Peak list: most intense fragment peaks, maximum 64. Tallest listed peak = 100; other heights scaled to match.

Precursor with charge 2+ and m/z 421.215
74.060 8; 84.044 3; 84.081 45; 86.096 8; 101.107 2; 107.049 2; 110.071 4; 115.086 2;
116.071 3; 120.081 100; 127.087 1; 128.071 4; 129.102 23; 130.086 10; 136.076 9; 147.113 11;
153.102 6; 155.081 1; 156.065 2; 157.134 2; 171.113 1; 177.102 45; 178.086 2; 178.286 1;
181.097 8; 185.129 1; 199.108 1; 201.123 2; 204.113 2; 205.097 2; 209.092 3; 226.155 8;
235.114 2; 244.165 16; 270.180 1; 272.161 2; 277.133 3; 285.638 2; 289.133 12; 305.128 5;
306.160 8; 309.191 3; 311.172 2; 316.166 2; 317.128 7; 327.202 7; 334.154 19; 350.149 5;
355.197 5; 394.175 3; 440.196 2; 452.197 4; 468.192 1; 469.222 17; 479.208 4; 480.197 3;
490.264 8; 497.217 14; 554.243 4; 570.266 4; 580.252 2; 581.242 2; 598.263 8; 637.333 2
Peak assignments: 306.160 is y2 +MR | 469.222 is y3 +Y | 570.266 is y4 +T | 285.638 is y4(2+) | 201.123 is b2 +SL | 272.161 is b3 +A | 289.133 is y2-17 | 452.197 is y3-17 | 355.197 is b4-18 | 244.165 is a3 | 74.060 is T immonium | 86.096 is L/I immonium | 136.076 is Y immonium
Ranked matches:
- SLATYMR, 0.85
Share of listed intensity explained: 20% | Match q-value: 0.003 | Protein: DNA replication complex GINS protein PSF1 (GINS1, Q14691) | Position in protein: 120-126 | Order not shown by the fragments: S1-L2, M6-R7

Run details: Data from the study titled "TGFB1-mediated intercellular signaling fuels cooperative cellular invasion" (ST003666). The biological material was derived from Homo sapiens. Sample details: material: conditioned medium; strain: leader subpopulation. For digestion, trypsin was used. Instrument: Thermo Orbitrap Fusion Lumos Tribrid; fragmentation: HCD.